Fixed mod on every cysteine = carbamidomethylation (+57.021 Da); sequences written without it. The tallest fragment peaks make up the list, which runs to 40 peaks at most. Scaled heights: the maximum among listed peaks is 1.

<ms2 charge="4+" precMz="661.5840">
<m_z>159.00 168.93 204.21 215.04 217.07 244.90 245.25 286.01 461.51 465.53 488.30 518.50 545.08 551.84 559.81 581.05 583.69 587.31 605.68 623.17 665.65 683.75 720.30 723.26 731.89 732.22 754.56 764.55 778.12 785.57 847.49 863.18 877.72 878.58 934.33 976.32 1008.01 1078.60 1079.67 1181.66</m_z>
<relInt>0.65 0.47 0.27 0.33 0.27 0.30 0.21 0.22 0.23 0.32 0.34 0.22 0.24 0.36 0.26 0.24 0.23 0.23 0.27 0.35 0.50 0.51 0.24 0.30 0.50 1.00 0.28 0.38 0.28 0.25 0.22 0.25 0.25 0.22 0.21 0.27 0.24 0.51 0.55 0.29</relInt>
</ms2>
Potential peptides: no peptide assigned

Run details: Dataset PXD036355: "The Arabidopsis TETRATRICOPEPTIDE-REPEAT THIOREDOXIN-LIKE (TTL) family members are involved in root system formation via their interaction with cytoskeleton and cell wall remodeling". The sample material stems from Arabidopsis thaliana. Digestion was done with trypsin. The spectra were recorded on Orbitrap Fusion. Fragment tolerance: 0.5 m/z.